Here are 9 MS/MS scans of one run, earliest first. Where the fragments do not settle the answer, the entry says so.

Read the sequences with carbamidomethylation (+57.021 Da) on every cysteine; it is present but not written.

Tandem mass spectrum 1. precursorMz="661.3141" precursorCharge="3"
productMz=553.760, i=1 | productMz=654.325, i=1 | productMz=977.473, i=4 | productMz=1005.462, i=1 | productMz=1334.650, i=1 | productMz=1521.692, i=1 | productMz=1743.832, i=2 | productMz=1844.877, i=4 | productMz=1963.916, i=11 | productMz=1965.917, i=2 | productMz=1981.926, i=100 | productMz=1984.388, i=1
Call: HTLSTNDHVTVEADSEVK (90%)
Theoretical neutral mass: 1980.9389 Da
Bonds covered: 6 of 17
Matched peaks:
productMz=553.760, i=1, id=b10++ | productMz=654.325, i=1, id=b6 | productMz=977.473, i=4, id=y9 | productMz=1005.462, i=1, id=b9 | productMz=1334.650, i=1, id=b12 | productMz=1521.692, i=1, id=none | productMz=1743.832, i=2, id=y16 | productMz=1844.877, i=4, id=y17 | productMz=1963.916, i=11, id=none | productMz=1965.917, i=2, id=none | productMz=1981.926, i=100, id=prec | productMz=1984.388, i=1, id=none

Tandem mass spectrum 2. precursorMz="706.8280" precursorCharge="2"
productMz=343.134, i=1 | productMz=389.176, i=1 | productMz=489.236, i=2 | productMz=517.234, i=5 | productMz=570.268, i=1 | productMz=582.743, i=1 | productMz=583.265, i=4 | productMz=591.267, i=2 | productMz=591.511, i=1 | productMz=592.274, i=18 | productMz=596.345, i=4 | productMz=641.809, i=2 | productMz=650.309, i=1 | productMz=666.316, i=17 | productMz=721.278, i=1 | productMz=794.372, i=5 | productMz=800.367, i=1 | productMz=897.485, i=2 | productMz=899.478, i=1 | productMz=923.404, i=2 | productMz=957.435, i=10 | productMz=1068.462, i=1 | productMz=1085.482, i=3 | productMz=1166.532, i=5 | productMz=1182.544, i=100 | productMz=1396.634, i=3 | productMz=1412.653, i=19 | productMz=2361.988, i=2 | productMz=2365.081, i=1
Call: MVPQYQPSSGYR (90%)
Theoretical neutral mass: 1411.6554 Da
Bonds covered: 5 of 11
Matched peaks:
productMz=343.134, i=1, id=none | productMz=389.176, i=1, id=y7-NH3++ | productMz=489.236, i=2, id=none | productMz=517.234, i=5, id=internal PQYQ | productMz=570.268, i=1, id=none | productMz=582.743, i=1, id=none | productMz=583.265, i=4, id=y10-NH3++ | productMz=591.267, i=2, id=none | productMz=591.511, i=1, id=none | productMz=592.274, i=18, id=none | productMz=596.345, i=4, id=none | productMz=641.809, i=2, id=none | productMz=650.309, i=1, id=none | productMz=666.316, i=17, id=y6 | productMz=721.278, i=1, id=none | productMz=794.372, i=5, id=y7 | productMz=800.367, i=1, id=none | productMz=897.485, i=2, id=none | productMz=899.478, i=1, id=none | productMz=923.404, i=2, id=none | productMz=957.435, i=10, id=y8 | productMz=1068.462, i=1, id=y9-NH3 | productMz=1085.482, i=3, id=y9 | productMz=1166.532, i=5, id=none | productMz=1182.544, i=100, id=y10 | productMz=1396.634, i=3, id=none | productMz=1412.653, i=19, id=prec | productMz=2361.988, i=2, id=none | productMz=2365.081, i=1, id=none

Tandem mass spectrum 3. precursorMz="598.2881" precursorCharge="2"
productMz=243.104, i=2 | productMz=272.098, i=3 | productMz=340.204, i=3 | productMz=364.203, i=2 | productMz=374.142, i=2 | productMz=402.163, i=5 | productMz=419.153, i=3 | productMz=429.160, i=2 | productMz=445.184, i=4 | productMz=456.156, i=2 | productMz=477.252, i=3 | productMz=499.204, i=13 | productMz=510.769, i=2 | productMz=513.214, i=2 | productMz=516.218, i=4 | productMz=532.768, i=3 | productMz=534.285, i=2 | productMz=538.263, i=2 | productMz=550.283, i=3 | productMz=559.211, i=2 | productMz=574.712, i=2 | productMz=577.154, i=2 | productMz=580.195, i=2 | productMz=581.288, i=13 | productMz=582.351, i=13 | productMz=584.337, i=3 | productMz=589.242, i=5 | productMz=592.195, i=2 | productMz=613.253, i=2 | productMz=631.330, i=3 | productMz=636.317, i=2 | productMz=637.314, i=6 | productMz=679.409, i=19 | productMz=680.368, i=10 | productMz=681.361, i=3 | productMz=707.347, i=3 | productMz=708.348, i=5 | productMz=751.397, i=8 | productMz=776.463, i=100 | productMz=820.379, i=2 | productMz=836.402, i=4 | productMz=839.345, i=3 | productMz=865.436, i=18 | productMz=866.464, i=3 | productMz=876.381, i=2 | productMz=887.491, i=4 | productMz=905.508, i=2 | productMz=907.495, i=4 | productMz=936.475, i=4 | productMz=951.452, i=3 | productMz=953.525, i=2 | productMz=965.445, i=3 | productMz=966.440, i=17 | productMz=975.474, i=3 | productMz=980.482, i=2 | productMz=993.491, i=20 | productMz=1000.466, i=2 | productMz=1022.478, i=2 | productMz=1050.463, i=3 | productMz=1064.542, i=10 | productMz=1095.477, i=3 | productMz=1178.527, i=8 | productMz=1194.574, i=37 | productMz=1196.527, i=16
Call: MAGANAVFTGEK (99%)
Theoretical neutral mass: 1194.5703 Da
Bonds covered: 7 of 11
Matched peaks:
productMz=243.104, i=2, id=none | productMz=272.098, i=3, id=none | productMz=340.204, i=3, id=none | productMz=364.203, i=2, id=none | productMz=374.142, i=2, id=none | productMz=402.163, i=5, id=none | productMz=419.153, i=3, id=none | productMz=429.160, i=2, id=none | productMz=445.184, i=4, id=b5 | productMz=456.156, i=2, id=none | productMz=477.252, i=3, id=none | productMz=499.204, i=13, id=b6-NH3 | productMz=510.769, i=2, id=none | productMz=513.214, i=2, id=none | productMz=516.218, i=4, id=b6 | productMz=532.768, i=3, id=y11++ | productMz=534.285, i=2, id=none | productMz=538.263, i=2, id=none | productMz=550.283, i=3, id=none | productMz=559.211, i=2, id=none | productMz=574.712, i=2, id=none | productMz=577.154, i=2, id=none | productMz=580.195, i=2, id=none | productMz=581.288, i=13, id=y5 | productMz=582.351, i=13, id=none | productMz=584.337, i=3, id=none | productMz=589.242, i=5, id=none | productMz=592.195, i=2, id=none | productMz=613.253, i=2, id=none | productMz=631.330, i=3, id=none | productMz=636.317, i=2, id=none | productMz=637.314, i=6, id=none | productMz=679.409, i=19, id=none | productMz=680.368, i=10, id=y6 | productMz=681.361, i=3, id=none | productMz=707.347, i=3, id=none | productMz=708.348, i=5, id=none | productMz=751.397, i=8, id=y7 | productMz=776.463, i=100, id=none | productMz=820.379, i=2, id=none | productMz=836.402, i=4, id=none | productMz=839.345, i=3, id=none | productMz=865.436, i=18, id=y8 | productMz=866.464, i=3, id=none | productMz=876.381, i=2, id=none | productMz=887.491, i=4, id=none | productMz=905.508, i=2, id=none | productMz=907.495, i=4, id=none | productMz=936.475, i=4, id=y9 | productMz=951.452, i=3, id=none | productMz=953.525, i=2, id=none | productMz=965.445, i=3, id=none | productMz=966.440, i=17, id=none | productMz=975.474, i=3, id=y10-H2O | productMz=980.482, i=2, id=none | productMz=993.491, i=20, id=y10 | productMz=1000.466, i=2, id=none | productMz=1022.478, i=2, id=none | productMz=1050.463, i=3, id=none | productMz=1064.542, i=10, id=y11 | productMz=1095.477, i=3, id=none | productMz=1178.527, i=8, id=none | productMz=1194.574, i=37, id=none | productMz=1196.527, i=16, id=none

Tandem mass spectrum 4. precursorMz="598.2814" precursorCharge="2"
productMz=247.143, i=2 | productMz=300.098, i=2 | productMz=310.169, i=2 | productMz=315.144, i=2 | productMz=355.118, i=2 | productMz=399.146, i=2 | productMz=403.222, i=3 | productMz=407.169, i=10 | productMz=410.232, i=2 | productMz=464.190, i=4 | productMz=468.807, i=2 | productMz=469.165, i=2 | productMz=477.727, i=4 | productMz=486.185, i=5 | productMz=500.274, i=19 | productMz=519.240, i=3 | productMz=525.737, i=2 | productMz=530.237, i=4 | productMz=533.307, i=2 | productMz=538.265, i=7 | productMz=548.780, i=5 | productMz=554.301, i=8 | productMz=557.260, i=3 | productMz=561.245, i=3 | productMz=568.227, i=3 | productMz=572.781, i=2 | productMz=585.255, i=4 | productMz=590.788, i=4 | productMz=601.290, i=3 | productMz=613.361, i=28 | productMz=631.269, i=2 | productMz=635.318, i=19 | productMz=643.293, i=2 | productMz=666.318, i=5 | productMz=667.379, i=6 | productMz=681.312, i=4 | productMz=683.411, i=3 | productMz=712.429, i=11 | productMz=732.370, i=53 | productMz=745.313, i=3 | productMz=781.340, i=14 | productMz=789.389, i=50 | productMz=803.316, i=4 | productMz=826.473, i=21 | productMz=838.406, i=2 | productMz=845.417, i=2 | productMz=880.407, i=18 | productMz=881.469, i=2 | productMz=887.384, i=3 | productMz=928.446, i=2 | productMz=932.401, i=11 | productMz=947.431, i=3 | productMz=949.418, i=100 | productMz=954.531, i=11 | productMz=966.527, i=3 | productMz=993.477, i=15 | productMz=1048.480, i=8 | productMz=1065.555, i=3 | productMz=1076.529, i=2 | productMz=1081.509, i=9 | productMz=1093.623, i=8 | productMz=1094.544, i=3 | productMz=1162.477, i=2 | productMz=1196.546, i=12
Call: FVCGPPPMYK (99%)
Theoretical neutral mass: 1194.5566 Da
Bonds covered: 7 of 9
Matched peaks:
productMz=247.143, i=2, id=b2 | productMz=300.098, i=2, id=none | productMz=310.169, i=2, id=y2 | productMz=315.144, i=2, id=none | productMz=355.118, i=2, id=none | productMz=399.146, i=2, id=none | productMz=403.222, i=3, id=none | productMz=407.169, i=10, id=b3 | productMz=410.232, i=2, id=none | productMz=464.190, i=4, id=b4 | productMz=468.807, i=2, id=none | productMz=469.165, i=2, id=none | productMz=477.727, i=4, id=none | productMz=486.185, i=5, id=none | productMz=500.274, i=19, id=none | productMz=519.240, i=3, id=none | productMz=525.737, i=2, id=none | productMz=530.237, i=4, id=none | productMz=533.307, i=2, id=none | productMz=538.265, i=7, id=y4 | productMz=548.780, i=5, id=none | productMz=554.301, i=8, id=none | productMz=557.260, i=3, id=none | productMz=561.245, i=3, id=b5 | productMz=568.227, i=3, id=none | productMz=572.781, i=2, id=none | productMz=585.255, i=4, id=none | productMz=590.788, i=4, id=none | productMz=601.290, i=3, id=none | productMz=613.361, i=28, id=none | productMz=631.269, i=2, id=none | productMz=635.318, i=19, id=y5 | productMz=643.293, i=2, id=none | productMz=666.318, i=5, id=none | productMz=667.379, i=6, id=none | productMz=681.312, i=4, id=none | productMz=683.411, i=3, id=none | productMz=712.429, i=11, id=none | productMz=732.370, i=53, id=y6 | productMz=745.313, i=3, id=none | productMz=781.340, i=14, id=none | productMz=789.389, i=50, id=y7 | productMz=803.316, i=4, id=none | productMz=826.473, i=21, id=none | productMz=838.406, i=2, id=none | productMz=845.417, i=2, id=none | productMz=880.407, i=18, id=none | productMz=881.469, i=2, id=none | productMz=887.384, i=3, id=none | productMz=928.446, i=2, id=none | productMz=932.401, i=11, id=y8-NH3 | productMz=947.431, i=3, id=none | productMz=949.418, i=100, id=y8 | productMz=954.531, i=11, id=none | productMz=966.527, i=3, id=none | productMz=993.477, i=15, id=none | productMz=1048.480, i=8, id=y9 | productMz=1065.555, i=3, id=none | productMz=1076.529, i=2, id=none | productMz=1081.509, i=9, id=none | productMz=1093.623, i=8, id=none | productMz=1094.544, i=3, id=none | productMz=1162.477, i=2, id=none | productMz=1196.546, i=12, id=none

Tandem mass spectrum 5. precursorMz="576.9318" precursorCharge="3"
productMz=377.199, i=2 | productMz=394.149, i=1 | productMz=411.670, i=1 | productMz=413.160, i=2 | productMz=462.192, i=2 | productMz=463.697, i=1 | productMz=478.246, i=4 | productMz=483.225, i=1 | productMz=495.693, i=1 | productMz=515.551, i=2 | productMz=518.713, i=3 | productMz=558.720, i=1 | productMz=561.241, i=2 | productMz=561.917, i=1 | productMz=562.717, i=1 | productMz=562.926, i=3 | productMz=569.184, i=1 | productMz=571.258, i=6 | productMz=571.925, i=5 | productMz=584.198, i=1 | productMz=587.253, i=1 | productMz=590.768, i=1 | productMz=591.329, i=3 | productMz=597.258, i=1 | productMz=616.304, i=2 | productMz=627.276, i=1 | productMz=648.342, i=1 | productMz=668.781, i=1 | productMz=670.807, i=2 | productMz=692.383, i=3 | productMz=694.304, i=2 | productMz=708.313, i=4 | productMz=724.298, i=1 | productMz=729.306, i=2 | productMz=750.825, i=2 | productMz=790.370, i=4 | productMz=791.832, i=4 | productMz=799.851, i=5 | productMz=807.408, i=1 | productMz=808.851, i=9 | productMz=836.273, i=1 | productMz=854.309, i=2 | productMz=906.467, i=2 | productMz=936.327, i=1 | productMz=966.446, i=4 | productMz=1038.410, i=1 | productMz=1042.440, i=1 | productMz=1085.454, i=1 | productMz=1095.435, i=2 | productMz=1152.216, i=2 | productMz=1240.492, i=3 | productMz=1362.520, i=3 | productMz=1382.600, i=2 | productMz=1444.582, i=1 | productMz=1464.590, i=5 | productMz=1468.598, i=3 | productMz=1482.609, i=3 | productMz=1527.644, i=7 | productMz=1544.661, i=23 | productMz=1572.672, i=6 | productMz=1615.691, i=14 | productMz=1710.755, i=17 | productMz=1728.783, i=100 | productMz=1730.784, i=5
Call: unknown

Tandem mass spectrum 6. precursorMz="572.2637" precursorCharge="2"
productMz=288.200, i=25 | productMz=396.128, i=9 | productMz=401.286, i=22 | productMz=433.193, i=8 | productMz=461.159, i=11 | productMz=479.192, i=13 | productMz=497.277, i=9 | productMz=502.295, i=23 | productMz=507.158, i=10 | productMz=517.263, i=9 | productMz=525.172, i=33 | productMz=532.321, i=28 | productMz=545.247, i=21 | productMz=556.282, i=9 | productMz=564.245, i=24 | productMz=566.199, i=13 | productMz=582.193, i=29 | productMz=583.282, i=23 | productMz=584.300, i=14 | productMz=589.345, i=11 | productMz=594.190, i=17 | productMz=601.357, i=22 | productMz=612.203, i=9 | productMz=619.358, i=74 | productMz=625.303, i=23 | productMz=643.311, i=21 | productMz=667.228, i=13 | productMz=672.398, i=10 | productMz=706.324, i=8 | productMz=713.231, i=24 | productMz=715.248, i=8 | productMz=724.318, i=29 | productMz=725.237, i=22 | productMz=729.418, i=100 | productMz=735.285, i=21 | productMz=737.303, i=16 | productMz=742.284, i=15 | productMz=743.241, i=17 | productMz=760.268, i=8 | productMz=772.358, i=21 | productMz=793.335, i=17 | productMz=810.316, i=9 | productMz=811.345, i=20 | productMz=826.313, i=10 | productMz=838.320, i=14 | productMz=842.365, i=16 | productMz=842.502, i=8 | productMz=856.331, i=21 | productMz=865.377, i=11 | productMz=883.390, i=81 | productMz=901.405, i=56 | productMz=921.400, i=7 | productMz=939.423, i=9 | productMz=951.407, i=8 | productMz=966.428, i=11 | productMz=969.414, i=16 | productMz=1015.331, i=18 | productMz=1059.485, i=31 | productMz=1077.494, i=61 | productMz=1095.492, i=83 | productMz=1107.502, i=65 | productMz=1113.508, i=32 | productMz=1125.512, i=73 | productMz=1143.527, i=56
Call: ELEESMLLR + an aluminium ion in place of three protons (+23.958 Da) (site open) (90%)
Matched peaks:
productMz=288.200, i=25, id=y2 | productMz=396.128, i=9, id=b3 | productMz=401.286, i=22, id=y3 | productMz=433.193, i=8, id=none | productMz=461.159, i=11, id=none | productMz=479.192, i=13, id=none | productMz=497.277, i=9, id=none | productMz=502.295, i=23, id=none | productMz=507.158, i=10, id=b4-H2O | productMz=517.263, i=9, id=none | productMz=525.172, i=33, id=b4 | productMz=532.321, i=28, id=y4 | productMz=545.247, i=21, id=none | productMz=556.282, i=9, id=none | productMz=564.245, i=24, id=none | productMz=566.199, i=13, id=none | productMz=582.193, i=29, id=none | productMz=583.282, i=23, id=none | productMz=584.300, i=14, id=none | productMz=589.345, i=11, id=none | productMz=594.190, i=17, id=b5-H2O | productMz=601.357, i=22, id=y5-H2O | productMz=612.203, i=9, id=b5 | productMz=619.358, i=74, id=y5 | productMz=625.303, i=23, id=none | productMz=643.311, i=21, id=none | productMz=667.228, i=13, id=none | productMz=672.398, i=10, id=none | productMz=706.324, i=8, id=none | productMz=713.231, i=24, id=none | productMz=715.248, i=8, id=a6 | productMz=724.318, i=29, id=none | productMz=725.237, i=22, id=b6-H2O | productMz=729.418, i=100, id=none | productMz=735.285, i=21, id=none | productMz=737.303, i=16, id=none | productMz=742.284, i=15, id=none | productMz=743.241, i=17, id=b6 | productMz=760.268, i=8, id=none | productMz=772.358, i=21, id=none | productMz=793.335, i=17, id=none | productMz=810.316, i=9, id=none | productMz=811.345, i=20, id=none | productMz=826.313, i=10, id=none | productMz=838.320, i=14, id=b7-H2O | productMz=842.365, i=16, id=none | productMz=842.502, i=8, id=none | productMz=856.331, i=21, id=b7 | productMz=865.377, i=11, id=none | productMz=883.390, i=81, id=y7-H2O | productMz=901.405, i=56, id=y7 | productMz=921.400, i=7, id=none | productMz=939.423, i=9, id=none | productMz=951.407, i=8, id=b8-H2O | productMz=966.428, i=11, id=none | productMz=969.414, i=16, id=b8 | productMz=1015.331, i=18, id=none | productMz=1059.485, i=31, id=none | productMz=1077.494, i=61, id=none | productMz=1095.492, i=83, id=none | productMz=1107.502, i=65, id=none | productMz=1113.508, i=32, id=none | productMz=1125.512, i=73, id=none | productMz=1143.527, i=56, id=none

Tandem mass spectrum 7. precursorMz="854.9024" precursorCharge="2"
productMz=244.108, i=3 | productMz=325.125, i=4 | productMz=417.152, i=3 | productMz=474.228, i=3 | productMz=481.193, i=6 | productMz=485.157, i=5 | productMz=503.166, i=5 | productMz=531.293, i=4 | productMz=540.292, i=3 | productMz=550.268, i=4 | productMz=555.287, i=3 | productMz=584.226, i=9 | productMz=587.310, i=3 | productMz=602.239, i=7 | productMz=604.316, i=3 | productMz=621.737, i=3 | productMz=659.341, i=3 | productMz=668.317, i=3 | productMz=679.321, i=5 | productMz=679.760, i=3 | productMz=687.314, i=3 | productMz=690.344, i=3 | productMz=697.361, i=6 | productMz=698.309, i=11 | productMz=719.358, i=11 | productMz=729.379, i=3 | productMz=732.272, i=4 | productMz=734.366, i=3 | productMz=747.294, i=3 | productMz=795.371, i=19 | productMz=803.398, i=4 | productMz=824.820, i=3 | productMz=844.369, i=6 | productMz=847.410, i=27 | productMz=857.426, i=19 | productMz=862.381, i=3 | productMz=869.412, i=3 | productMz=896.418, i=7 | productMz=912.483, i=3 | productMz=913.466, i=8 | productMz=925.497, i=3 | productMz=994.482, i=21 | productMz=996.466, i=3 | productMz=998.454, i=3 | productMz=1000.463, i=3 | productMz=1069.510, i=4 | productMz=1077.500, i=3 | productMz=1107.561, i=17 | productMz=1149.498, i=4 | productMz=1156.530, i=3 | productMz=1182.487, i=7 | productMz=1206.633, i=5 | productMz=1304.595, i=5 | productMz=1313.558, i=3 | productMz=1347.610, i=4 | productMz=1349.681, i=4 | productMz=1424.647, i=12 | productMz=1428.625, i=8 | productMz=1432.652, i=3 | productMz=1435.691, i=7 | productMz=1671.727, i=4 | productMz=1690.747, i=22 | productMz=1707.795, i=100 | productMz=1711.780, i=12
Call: NEDGSVLFGDANTIEK (90%)
Theoretical neutral mass: 1707.7952 Da
Bonds covered: 5 of 15
Matched peaks:
productMz=244.108, i=3, id=none | productMz=325.125, i=4, id=none | productMz=417.152, i=3, id=none | productMz=474.228, i=3, id=none | productMz=481.193, i=6, id=none | productMz=485.157, i=5, id=b5-H2O | productMz=503.166, i=5, id=b5 | productMz=531.293, i=4, id=none | productMz=540.292, i=3, id=none | productMz=550.268, i=4, id=none | productMz=555.287, i=3, id=none | productMz=584.226, i=9, id=b6-H2O | productMz=587.310, i=3, id=y5-NH3 | productMz=602.239, i=7, id=b6 | productMz=604.316, i=3, id=y5 | productMz=621.737, i=3, id=none | productMz=659.341, i=3, id=none | productMz=668.317, i=3, id=none | productMz=679.321, i=5, id=none | productMz=679.760, i=3, id=none | productMz=687.314, i=3, id=none | productMz=690.344, i=3, id=none | productMz=697.361, i=6, id=none | productMz=698.309, i=11, id=b7-NH3 | productMz=719.358, i=11, id=none | productMz=729.379, i=3, id=none | productMz=732.272, i=4, id=none | productMz=734.366, i=3, id=none | productMz=747.294, i=3, id=none | productMz=795.371, i=19, id=none | productMz=803.398, i=4, id=none | productMz=824.820, i=3, id=none | productMz=844.369, i=6, id=b8-H2O | productMz=847.410, i=27, id=y8 | productMz=857.426, i=19, id=none | productMz=862.381, i=3, id=b8 | productMz=869.412, i=3, id=none | productMz=896.418, i=7, id=none | productMz=912.483, i=3, id=none | productMz=913.466, i=8, id=none | productMz=925.497, i=3, id=none | productMz=994.482, i=21, id=y9 | productMz=996.466, i=3, id=none | productMz=998.454, i=3, id=none | productMz=1000.463, i=3, id=none | productMz=1069.510, i=4, id=none | productMz=1077.500, i=3, id=none | productMz=1107.561, i=17, id=y10 | productMz=1149.498, i=4, id=none | productMz=1156.530, i=3, id=none | productMz=1182.487, i=7, id=none | productMz=1206.633, i=5, id=y11 | productMz=1304.595, i=5, id=none | productMz=1313.558, i=3, id=none | productMz=1347.610, i=4, id=none | productMz=1349.681, i=4, id=none | productMz=1424.647, i=12, id=none | productMz=1428.625, i=8, id=none | productMz=1432.652, i=3, id=none | productMz=1435.691, i=7, id=none | productMz=1671.727, i=4, id=none | productMz=1690.747, i=22, id=none | productMz=1707.795, i=100, id=none | productMz=1711.780, i=12, id=none

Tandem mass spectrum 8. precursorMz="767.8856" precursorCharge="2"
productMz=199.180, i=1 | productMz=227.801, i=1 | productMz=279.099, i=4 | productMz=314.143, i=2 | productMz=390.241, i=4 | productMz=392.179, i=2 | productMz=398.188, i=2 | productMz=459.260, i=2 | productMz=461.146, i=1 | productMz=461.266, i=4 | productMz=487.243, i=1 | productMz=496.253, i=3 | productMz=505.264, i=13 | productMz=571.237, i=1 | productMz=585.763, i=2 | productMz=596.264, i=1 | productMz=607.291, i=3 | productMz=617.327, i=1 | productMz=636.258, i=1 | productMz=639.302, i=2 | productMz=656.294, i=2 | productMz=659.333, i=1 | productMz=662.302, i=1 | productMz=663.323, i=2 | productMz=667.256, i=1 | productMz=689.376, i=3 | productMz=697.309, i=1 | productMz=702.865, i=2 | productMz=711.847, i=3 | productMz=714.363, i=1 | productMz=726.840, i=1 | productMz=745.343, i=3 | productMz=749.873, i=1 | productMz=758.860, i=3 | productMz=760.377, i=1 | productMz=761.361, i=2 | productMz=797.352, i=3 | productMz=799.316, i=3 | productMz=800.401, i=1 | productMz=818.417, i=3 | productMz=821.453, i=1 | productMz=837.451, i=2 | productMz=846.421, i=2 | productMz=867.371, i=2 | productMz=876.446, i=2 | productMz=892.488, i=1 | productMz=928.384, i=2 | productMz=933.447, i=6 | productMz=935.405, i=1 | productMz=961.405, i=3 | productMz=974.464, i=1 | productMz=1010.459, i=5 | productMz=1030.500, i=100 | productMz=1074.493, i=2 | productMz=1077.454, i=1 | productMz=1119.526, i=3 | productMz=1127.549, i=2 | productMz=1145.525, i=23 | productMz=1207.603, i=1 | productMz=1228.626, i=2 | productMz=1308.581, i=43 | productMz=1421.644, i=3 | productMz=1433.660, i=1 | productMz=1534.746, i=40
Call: ILYDPDEDINLSK (99%)
Theoretical neutral mass: 1533.7563 Da
Bonds covered: 9 of 12
Matched peaks:
productMz=199.180, i=1, id=a2 | productMz=227.801, i=1, id=none | productMz=279.099, i=4, id=none | productMz=314.143, i=2, id=none | productMz=390.241, i=4, id=b3 | productMz=392.179, i=2, id=internal LYD | productMz=398.188, i=2, id=none | productMz=459.260, i=2, id=none | productMz=461.146, i=1, id=none | productMz=461.266, i=4, id=y4 | productMz=487.243, i=1, id=b4-H2O | productMz=496.253, i=3, id=none | productMz=505.264, i=13, id=b4 | productMz=571.237, i=1, id=none | productMz=585.763, i=2, id=none | productMz=596.264, i=1, id=none | productMz=607.291, i=3, id=none | productMz=617.327, i=1, id=none | productMz=636.258, i=1, id=none | productMz=639.302, i=2, id=none | productMz=656.294, i=2, id=none | productMz=659.333, i=1, id=none | productMz=662.302, i=1, id=none | productMz=663.323, i=2, id=none | productMz=667.256, i=1, id=none | productMz=689.376, i=3, id=y6 | productMz=697.309, i=1, id=none | productMz=702.865, i=2, id=none | productMz=711.847, i=3, id=none | productMz=714.363, i=1, id=none | productMz=726.840, i=1, id=none | productMz=745.343, i=3, id=none | productMz=749.873, i=1, id=none | productMz=758.860, i=3, id=none | productMz=760.377, i=1, id=none | productMz=761.361, i=2, id=none | productMz=797.352, i=3, id=none | productMz=799.316, i=3, id=none | productMz=800.401, i=1, id=y7-H2O | productMz=818.417, i=3, id=y7 | productMz=821.453, i=1, id=none | productMz=837.451, i=2, id=none | productMz=846.421, i=2, id=none | productMz=867.371, i=2, id=none | productMz=876.446, i=2, id=none | productMz=892.488, i=1, id=none | productMz=928.384, i=2, id=none | productMz=933.447, i=6, id=y8 | productMz=935.405, i=1, id=none | productMz=961.405, i=3, id=b8 | productMz=974.464, i=1, id=none | productMz=1010.459, i=5, id=none | productMz=1030.500, i=100, id=y9 | productMz=1074.493, i=2, id=b9 | productMz=1077.454, i=1, id=none | productMz=1119.526, i=3, id=none | productMz=1127.549, i=2, id=none | productMz=1145.525, i=23, id=y10 | productMz=1207.603, i=1, id=none | productMz=1228.626, i=2, id=none | productMz=1308.581, i=43, id=y11 | productMz=1421.644, i=3, id=y12 | productMz=1433.660, i=1, id=none | productMz=1534.746, i=40, id=prec

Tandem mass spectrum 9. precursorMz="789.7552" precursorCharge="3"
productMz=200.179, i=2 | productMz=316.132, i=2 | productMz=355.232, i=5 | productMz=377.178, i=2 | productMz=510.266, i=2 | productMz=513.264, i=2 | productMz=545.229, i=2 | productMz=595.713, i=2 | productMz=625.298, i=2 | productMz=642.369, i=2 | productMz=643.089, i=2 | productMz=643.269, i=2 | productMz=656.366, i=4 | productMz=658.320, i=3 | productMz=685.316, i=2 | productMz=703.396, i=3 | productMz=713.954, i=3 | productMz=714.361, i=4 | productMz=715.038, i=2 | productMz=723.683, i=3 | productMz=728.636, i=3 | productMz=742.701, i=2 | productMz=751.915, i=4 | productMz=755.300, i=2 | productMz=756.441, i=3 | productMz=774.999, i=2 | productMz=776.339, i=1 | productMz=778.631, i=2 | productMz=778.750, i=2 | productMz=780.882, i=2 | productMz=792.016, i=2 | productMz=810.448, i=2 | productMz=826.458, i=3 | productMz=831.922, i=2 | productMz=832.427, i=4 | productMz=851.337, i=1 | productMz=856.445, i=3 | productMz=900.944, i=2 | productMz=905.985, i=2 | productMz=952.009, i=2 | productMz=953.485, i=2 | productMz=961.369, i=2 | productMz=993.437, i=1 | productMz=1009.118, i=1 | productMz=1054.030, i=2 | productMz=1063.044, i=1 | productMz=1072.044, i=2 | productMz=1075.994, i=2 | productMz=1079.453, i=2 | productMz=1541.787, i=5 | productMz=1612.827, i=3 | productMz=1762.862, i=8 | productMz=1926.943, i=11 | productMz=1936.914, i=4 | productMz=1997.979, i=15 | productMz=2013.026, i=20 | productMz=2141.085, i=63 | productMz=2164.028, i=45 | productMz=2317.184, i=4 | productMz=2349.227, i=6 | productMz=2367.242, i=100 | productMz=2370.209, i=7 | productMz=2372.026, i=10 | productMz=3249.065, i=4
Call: LIQDSEYLDTHLIAVPNAQVK (50%)
Matched peaks:
productMz=200.179, i=2, id=none | productMz=316.132, i=2, id=none | productMz=355.232, i=5, id=b3 | productMz=377.178, i=2, id=none | productMz=510.266, i=2, id=internal PNAQV | productMz=513.264, i=2, id=none | productMz=545.229, i=2, id=none | productMz=595.713, i=2, id=none | productMz=625.298, i=2, id=none | productMz=642.369, i=2, id=none | productMz=643.089, i=2, id=none | productMz=643.269, i=2, id=none | productMz=656.366, i=4, id=y6 | productMz=658.320, i=3, id=b11++ | productMz=685.316, i=2, id=none | productMz=703.396, i=3, id=y13++ | productMz=713.954, i=3, id=none | productMz=714.361, i=4, id=none | productMz=715.038, i=2, id=none | productMz=723.683, i=3, id=none | productMz=728.636, i=3, id=none | productMz=742.701, i=2, id=none | productMz=751.915, i=4, id=none | productMz=755.300, i=2, id=none | productMz=756.441, i=3, id=none | productMz=774.999, i=2, id=none | productMz=776.339, i=1, id=none | productMz=778.631, i=2, id=none | productMz=778.750, i=2, id=none | productMz=780.882, i=2, id=none | productMz=792.016, i=2, id=none | productMz=810.448, i=2, id=none | productMz=826.458, i=3, id=none | productMz=831.922, i=2, id=none | productMz=832.427, i=4, id=none | productMz=851.337, i=1, id=none | productMz=856.445, i=3, id=b15++ | productMz=900.944, i=2, id=none | productMz=905.985, i=2, id=y16++ | productMz=952.009, i=2, id=none | productMz=953.485, i=2, id=b17-NH3++ | productMz=961.369, i=2, id=none | productMz=993.437, i=1, id=none | productMz=1009.118, i=1, id=none | productMz=1054.030, i=2, id=none | productMz=1063.044, i=1, id=none | productMz=1072.044, i=2, id=none | productMz=1075.994, i=2, id=none | productMz=1079.453, i=2, id=none | productMz=1541.787, i=5, id=b13 | productMz=1612.827, i=3, id=b14 | productMz=1762.862, i=8, id=none | productMz=1926.943, i=11, id=none | productMz=1936.914, i=4, id=none | productMz=1997.979, i=15, id=none | productMz=2013.026, i=20, id=y18 | productMz=2141.085, i=63, id=y19 | productMz=2164.028, i=45, id=none | productMz=2317.184, i=4, id=none | productMz=2349.227, i=6, id=none | productMz=2367.242, i=100, id=prec | productMz=2370.209, i=7, id=none | productMz=2372.026, i=10, id=none | productMz=3249.065, i=4, id=none

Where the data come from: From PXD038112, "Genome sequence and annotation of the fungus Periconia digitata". Taxonomy: Periconia digitata. Sample details: strain: Y3 (CNCM I-4278); material: mycelium. Digestion enzyme: trypsin. Measured on timsTOF Pro.